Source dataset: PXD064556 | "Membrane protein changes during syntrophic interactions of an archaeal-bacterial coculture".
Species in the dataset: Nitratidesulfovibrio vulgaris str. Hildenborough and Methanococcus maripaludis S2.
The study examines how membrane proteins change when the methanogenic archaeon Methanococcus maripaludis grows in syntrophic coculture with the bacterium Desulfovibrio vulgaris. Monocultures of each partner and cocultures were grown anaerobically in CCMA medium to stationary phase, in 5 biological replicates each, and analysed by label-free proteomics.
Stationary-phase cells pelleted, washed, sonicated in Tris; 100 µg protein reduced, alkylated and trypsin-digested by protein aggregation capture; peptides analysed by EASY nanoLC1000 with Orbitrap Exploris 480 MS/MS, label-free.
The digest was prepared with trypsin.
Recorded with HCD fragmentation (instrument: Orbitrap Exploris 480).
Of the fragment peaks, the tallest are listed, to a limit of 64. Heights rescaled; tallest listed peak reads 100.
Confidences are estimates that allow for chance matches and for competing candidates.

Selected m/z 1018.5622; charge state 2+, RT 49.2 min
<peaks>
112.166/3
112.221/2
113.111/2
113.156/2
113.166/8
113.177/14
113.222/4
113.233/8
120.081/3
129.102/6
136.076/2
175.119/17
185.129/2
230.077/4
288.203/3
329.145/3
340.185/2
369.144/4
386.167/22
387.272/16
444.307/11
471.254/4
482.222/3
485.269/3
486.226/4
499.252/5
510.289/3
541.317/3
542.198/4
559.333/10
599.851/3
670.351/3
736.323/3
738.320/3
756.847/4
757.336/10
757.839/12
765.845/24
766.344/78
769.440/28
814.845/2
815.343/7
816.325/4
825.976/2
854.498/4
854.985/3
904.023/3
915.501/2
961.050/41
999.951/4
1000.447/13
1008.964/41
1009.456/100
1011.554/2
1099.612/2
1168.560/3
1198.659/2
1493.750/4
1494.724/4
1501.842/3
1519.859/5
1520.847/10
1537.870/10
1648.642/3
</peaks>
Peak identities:
175.119	y(1)
288.203	y(2)
444.307	y(3)
559.333	y(4)
915.501	y(8)
1099.612	y(10)
599.851	y(11)^2
1537.870	y(14)
769.440	y(14)^2
825.976	y(15)^2
854.498	y(16)^2
904.023	y(17)^2
961.050	y(18)^2
230.077	b(2)
329.145	b(3)
386.167	b(4)
499.252	b(5)
541.317	y(4)-H2O
1011.554	y(9)-NH3
1519.859	y(14)-H2O
1520.847	y(14)-NH3
369.144	b(4)-NH3
482.222	b(5)-NH3
471.254	a(5)
340.185	PIE internal
510.289	PIEVA internal
Putative peptide: DNVGIPIEVAIAAVDDRLR [very high, 99%]
Modified residues: none
Formula: C88H150N26O29
Monoisotopic mass: 2035.1062 Da
Error: +1.8 ppm
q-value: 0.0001
Protein: Archaeal glutamate synthase [NADPH] (gltB, Q6M137)
Location: 359-377
Measured neutral mass: 2035.110 Da
Order not shown by the fragments: P6-E8, A10-I11, A12-D15